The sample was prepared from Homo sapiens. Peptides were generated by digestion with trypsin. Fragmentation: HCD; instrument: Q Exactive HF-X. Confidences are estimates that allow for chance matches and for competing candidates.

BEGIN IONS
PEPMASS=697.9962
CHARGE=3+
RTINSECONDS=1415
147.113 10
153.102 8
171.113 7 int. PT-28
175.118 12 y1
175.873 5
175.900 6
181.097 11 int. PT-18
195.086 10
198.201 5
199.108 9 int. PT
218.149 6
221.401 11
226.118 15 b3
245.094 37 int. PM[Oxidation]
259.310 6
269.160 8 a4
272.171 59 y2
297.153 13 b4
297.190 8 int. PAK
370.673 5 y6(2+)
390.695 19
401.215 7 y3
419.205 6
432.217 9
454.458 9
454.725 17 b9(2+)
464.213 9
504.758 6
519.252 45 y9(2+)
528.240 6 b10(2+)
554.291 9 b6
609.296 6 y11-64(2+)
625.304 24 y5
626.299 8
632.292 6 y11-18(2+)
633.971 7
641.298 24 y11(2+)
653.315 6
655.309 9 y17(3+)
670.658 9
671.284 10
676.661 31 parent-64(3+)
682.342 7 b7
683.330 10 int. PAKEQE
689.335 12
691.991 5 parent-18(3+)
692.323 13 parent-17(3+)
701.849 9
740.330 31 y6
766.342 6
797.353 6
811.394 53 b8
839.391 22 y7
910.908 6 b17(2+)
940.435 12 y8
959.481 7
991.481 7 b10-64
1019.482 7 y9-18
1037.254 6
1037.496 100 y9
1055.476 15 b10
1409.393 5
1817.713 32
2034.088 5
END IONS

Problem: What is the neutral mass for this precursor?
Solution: 2090.967 Da. Working: subtract the proton mass 1.00728 from the m/z, then multiply by 3.

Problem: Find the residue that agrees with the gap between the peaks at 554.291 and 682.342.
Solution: Here the gap is 128.051, a match for glutamine (Q) with its residue mass of 128.059.

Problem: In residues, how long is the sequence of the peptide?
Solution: Peptide length = 19 residues.

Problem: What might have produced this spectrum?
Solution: AGPAKEQEPM[Oxidation]PTVDSHEPR
Estimated confidence: confident, 99%